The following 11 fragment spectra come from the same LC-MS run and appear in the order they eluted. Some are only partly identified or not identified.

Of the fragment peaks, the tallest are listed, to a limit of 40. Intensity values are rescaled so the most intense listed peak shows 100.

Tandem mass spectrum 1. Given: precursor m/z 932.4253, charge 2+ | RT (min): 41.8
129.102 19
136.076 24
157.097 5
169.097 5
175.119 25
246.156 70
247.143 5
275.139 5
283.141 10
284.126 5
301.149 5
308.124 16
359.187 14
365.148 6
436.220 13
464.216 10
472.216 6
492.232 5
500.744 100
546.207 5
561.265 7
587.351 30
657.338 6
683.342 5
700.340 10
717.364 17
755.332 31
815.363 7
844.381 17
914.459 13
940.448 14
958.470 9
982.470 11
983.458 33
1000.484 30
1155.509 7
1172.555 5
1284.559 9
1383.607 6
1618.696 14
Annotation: y9^2 = 500.744, y2 = 246.156, y9-17 = 983.458, y9 = 1000.484, y1 = 175.119, imm(Y) = 136.076, a2 = 129.102, y6 = 717.364, int(SGY) = 308.124, b16 = 1618.696, a5 = 436.220, y9-18 = 982.470, b5 = 464.216, y6-17 = 700.340, b4-18 = 283.141, y7-17 = 815.363, y11-17 = 1155.509, int(DAER) = 472.216, y13-17 = 1383.607, y9-17^2 = 492.232, b2 = 157.097, b4 = 301.149, int(PA) = 169.097, int(DPA) = 284.126
ID: GVSGYVEGDPADAERDAR
ID confidence: 0.90

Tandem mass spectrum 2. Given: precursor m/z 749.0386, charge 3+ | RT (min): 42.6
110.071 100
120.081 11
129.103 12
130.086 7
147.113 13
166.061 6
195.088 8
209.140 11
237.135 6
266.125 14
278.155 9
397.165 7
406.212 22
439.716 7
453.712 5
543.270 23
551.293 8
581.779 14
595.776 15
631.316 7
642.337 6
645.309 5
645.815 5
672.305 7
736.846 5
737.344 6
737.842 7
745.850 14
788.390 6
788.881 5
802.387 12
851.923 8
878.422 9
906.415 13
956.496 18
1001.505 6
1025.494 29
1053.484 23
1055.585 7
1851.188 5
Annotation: imm(H) = 110.071, a10 = 1025.494, b10 = 1053.484, y5 = 543.270, y4 = 406.212, y9 = 956.496, b11^2 = 595.776, b14^2 = 745.850, int(HGA) = 266.125, b9 = 906.415, y1 = 147.113, b15^2 = 802.387, y1-18 = 129.103, imm(F) = 120.081, int(HV-28) = 209.140, y2 = 278.155, a9 = 878.422, int(HG) = 195.088, b16^2 = 851.923, y1-17 = 130.086, int(HGAM) = 397.165, b14-18^2 2nd isotope = 737.842, b7 = 672.305, y6 = 642.337, b14-18^2 isotope = 737.344, int(HV) = 237.135, y18^2 = 1001.505, b9^2 = 453.712, b14-18^2 = 736.846, b12^2 isotope = 645.815, b12^2 = 645.309
ID: AGN(+0.98)NGTRPHFHVSNLVHGAMK
ID confidence: 0.65
Other candidates: AGNN(+0.98)GTRPHFHVSNLVHGAMK 0.35
Too few site-determining ions to place the modification firmly.

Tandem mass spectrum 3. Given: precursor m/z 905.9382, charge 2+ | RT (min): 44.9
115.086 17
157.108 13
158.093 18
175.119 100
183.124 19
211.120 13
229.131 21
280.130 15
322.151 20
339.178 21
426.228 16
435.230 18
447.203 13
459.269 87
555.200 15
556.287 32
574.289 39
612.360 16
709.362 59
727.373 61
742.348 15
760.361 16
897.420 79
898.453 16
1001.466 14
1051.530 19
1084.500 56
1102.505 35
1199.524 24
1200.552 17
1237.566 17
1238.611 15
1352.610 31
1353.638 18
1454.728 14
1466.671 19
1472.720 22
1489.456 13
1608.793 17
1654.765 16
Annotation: y1 = 175.119, y5 = 459.269, precursor-17^2 = 897.420, b7 = 709.362, y12-18 = 1084.500, y6 = 574.289, y12 = 1102.505, y6-18 = 556.287, b14 = 1352.610, y13-18 = 1199.524, y16 = 1472.720, b3 = 339.178, y2-17 = 229.131, b3-17 = 322.151, b11 = 1051.530, y1-17 = 158.093, b13 = 1237.566, y8 = 760.361, b9^2 = 426.228, y18 = 1654.765, y8-18 = 742.348, b2-17 = 211.120, y1-18 = 157.108
ID: RAE(-18.01)AAIDAAAEADDAAAAR
ID confidence: 0.20
Other candidates: RAEAAIDAAAE(-18.01)ADDAAAAR 0.10; RAEAAID(-18.01)AAAEADDAAAAR 0.05; other 0.65
Too few site-determining ions to place the modification firmly.

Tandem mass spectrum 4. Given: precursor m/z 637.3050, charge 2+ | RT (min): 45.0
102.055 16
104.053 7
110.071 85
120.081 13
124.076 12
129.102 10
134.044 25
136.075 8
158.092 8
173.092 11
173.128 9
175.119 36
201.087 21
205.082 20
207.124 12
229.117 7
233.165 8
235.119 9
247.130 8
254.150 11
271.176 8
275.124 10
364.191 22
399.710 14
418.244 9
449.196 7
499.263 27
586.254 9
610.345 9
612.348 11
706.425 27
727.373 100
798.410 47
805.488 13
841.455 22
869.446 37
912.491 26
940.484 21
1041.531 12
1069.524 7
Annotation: b7 = 727.373, b8 = 798.410, b9 = 869.446, b5 = 499.263, a10 = 912.491, y1 = 134.044, a9 = 841.455, b7^2 = 364.191, int(AE) = 201.087, b10 = 940.484, y2 = 205.082, imm(E) = 102.055, b8^2 = 399.710, a11 = 1041.531, b6 = 612.348, int(AE-28) = 173.092, int(ID) = 229.117, b11 = 1069.524
ID: RAEAAIDAAAEAD
ID confidence: 0.99

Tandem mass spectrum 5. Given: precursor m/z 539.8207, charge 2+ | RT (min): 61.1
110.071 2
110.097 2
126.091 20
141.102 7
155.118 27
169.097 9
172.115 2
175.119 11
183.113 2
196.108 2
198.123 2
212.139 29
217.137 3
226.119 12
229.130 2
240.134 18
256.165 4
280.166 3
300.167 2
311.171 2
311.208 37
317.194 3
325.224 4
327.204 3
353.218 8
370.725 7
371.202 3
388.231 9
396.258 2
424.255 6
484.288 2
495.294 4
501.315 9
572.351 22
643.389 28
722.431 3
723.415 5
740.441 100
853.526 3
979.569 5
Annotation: y8 = 740.441, y7 = 643.389, int(S(-18.01)L-28) = 155.118, y6 = 572.351, int(GS(-18.01)L) = 240.134, b3 = 226.119, y1 = 175.119, y4 = 388.231, y5 = 501.315, int(PA) = 169.097, int(LPAA) = 353.218, y8^2 = 370.725, int(PA-28) = 141.102, int(PAALA) = 424.255, y11 = 979.569, y8-17 = 723.415, int(AAL) = 256.165, int(PAALAA) = 495.294, y9 = 853.526, int(AALA) = 327.204, int(S(-18.01)LP) = 280.166, y3 = 317.194, y4-17 = 371.202, y3-17 = 300.167, int(S(-18.01)L) = 183.113, a3 = 198.123, y2-17 = 229.130, y5-17 = 484.288
ID: VGS(-18.01)LPAALAAAR
ID confidence: 0.80
Other candidates: other 0.20

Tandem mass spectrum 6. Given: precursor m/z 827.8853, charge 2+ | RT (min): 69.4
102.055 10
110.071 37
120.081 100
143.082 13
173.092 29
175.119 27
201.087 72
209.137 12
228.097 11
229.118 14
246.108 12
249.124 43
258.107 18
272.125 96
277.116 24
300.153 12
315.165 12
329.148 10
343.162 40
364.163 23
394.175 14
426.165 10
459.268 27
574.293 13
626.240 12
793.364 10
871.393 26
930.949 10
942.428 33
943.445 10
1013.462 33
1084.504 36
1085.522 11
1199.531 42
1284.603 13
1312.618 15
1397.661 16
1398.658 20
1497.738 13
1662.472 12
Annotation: b3 = 272.125, b2 = 201.087, y13 = 1199.531, b4 = 343.162, y12 = 1084.504, y10 = 942.428, y11 = 1013.462, a2 = 173.092, y5 = 459.268, y1 = 175.119, y9 = 871.393, int(DAA) = 258.107, y14 = 1312.618, int(ID) = 229.118, int(AA) = 143.082, y6 = 574.293, a4 = 315.165, imm(E) = 102.055, int(DAAA) = 329.148
ID: AEAAIDAAAEAD(-18.01)DAAAAR
ID confidence: 0.65
Other candidates: AEAAIDAAAE(-18.01)ADDAAAAR 0.20; other 0.15
Too few site-determining ions to place the modification firmly.

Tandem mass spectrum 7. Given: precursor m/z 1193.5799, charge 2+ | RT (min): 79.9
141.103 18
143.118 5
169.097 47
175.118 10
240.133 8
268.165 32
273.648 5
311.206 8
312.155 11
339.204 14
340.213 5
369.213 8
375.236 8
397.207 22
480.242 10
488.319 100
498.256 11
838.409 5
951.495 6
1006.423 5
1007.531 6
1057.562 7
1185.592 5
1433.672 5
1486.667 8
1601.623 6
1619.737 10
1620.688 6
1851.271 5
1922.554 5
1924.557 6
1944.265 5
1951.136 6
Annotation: y4 = 488.319, int(AP) = 169.097, b3 = 268.165, int(PAVE) = 397.207, int(AP-28) = 141.103, b4 = 339.204, int(PAVET) = 498.256, y14 = 1619.737, y1 = 175.118, int(APA) = 240.133, y3 = 375.236, y8 = 951.495, y12 = 1433.672, a2 = 143.118
ID: VAPAVETVADDETHGSTW(+31.99)ISLR
ID confidence: 0.35
Other candidates: other 0.65

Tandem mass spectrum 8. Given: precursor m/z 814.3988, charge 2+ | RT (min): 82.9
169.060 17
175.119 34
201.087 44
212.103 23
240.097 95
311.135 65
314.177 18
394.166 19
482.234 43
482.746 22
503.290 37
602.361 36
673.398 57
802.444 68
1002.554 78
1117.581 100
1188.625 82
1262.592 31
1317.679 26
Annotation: y11 = 1117.581, b3 = 240.097, y12 = 1188.625, y10 = 1002.554, y8 = 802.444, b4 = 311.135, y7 = 673.398, int(AE) = 201.087, y5 = 503.290, y6 = 602.361, y1 = 175.119, y13 = 1317.679, a3 = 212.103, b2 = 169.060
ID: D(-18.01)AAAEADSLEAVASVAR
ID confidence: 0.90

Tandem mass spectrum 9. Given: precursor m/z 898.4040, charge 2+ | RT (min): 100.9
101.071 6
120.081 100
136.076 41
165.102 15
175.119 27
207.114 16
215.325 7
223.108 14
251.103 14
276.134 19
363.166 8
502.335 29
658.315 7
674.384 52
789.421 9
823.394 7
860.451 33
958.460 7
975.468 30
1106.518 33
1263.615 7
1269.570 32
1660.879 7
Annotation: imm(F) = 120.081, y6 = 674.384, imm(Y) = 136.076, y8 = 860.451, y10 = 1106.518, y11 = 1269.570, y9 = 975.468, y4 = 502.335, y1 = 175.119, int(FQ) = 276.134, a2 = 223.108, b2 = 251.103, int(SFQ) = 363.166, imm(Q) = 101.071
ID: YSFQYMDADGDTLLR with an M+1 precursor
ID confidence: 0.99

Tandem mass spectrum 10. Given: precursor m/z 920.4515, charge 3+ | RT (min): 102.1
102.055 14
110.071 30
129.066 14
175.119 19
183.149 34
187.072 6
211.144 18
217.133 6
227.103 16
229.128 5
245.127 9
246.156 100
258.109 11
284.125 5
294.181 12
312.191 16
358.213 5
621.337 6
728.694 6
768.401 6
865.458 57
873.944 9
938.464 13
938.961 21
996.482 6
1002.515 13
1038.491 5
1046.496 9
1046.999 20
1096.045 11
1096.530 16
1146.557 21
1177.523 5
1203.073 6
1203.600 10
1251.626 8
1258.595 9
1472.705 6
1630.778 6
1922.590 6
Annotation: y2 = 246.156, y7 = 865.458, int(PL-28) = 183.149, imm(H) = 110.071, y19^2 = 1146.557, y15^2 isotope = 938.961, y17^2 isotope = 1046.999, y1 = 175.119, int(PL) = 211.144, int(EP) = 227.103, int(PLT) = 312.191, b2 = 129.066, imm(E) = 102.055, y8 = 1002.515, y15^2 = 938.464, int(PLT-18) = 294.181, y18^2 = 1096.045, b3 = 258.109, y17^2 = 1046.496, int(PF) = 245.127, y14^2 = 873.944, y21^2 = 1251.626, y6 = 768.401, y5 = 621.337, b18^2 = 996.482, int(PF-28) = 217.133, int(GE) = 187.072, y2-17 = 229.128, int(PFL) = 358.213, int(GEP) = 284.125
ID: AGEPLTVTDEGREW(+15.99)TVHPFLFDAR
ID confidence: 0.70
Other candidates: other 0.30

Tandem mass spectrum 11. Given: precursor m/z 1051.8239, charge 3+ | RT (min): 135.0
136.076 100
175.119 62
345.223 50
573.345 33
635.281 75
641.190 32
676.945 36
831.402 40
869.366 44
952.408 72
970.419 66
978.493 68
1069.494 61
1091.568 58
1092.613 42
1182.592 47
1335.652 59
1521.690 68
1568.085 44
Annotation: imm(Y) = 136.076, b6 = 635.281, b9-18 = 952.408, y8 = 978.493, y13 = 1521.690, b9 = 970.419, y1 = 175.119, b10 = 1069.494, y11 = 1335.652, y9 = 1091.568, y3 = 345.223, b11 = 1182.592, b8 = 869.366, y5 = 573.345
ID: PHGEDVYATVLYSEADADELFEEVEGLR
ID confidence: 0.90

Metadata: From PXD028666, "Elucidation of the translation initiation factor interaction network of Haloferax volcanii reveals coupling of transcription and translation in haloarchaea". Source species: Haloferax volcanii. The study maps the protein-protein interaction network of archaeal translation initiation factors and RNA polymerase subunits in Haloferax volcanii. N-terminally His6-tagged baits were overproduced in deletion or wild-type strains, affinity isolated under high salt, and co-isolated proteins identified by LC-MS/MS, with DHFR-overproducing and empty-vector strains as negative controls, in three biological replicates. Nickel-chelating Sepharose affinity eluates dialyzed, trypsin digested, C18 desalted; nanoLC on 50 cm C18 column, Orbitrap Velos Pro, data-dependent CID or HCD MS/MS; Proteome Discoverer SEQUEST search. Conditions of this sample: material: cytoplasmic extract, nickel affinity eluate; extract: His6-tag co-affinity isolation, tryptic digest. Cleavage enzyme: trypsin. The instrument was LTQ Orbitrap Velos, and the fragmentation method was HCD.